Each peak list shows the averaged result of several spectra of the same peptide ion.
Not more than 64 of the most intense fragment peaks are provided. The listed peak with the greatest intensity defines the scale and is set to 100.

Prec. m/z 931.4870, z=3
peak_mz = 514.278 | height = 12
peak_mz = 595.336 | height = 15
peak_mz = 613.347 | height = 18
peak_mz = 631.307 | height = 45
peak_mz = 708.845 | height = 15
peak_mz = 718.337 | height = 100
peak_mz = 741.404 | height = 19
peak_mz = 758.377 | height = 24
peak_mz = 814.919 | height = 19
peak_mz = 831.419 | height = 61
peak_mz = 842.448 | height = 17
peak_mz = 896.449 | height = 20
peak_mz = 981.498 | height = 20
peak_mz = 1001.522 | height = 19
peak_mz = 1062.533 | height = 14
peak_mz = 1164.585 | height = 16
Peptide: AIVETVQTGYGPAEVIYAVLSN(deam)GVQGR
Probability: 80%
Competing matches: AIVETVQTGYGPAEVIYAVLSNGVQ(deam)GR (5%)
These differ only in where the modification sits.
Explained peaks (top candidate): 631.307: y6; 718.337: y7; 831.419: y8; 1001.522: y10; 1164.585: y11; 514.278: b5; 613.347: b6; 741.404: b7; 842.448: b8; 1062.533: b10; 595.336: b6-18

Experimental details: In terms of species, the sample is from Zea mays. The spectra were recorded with CID fragmentation.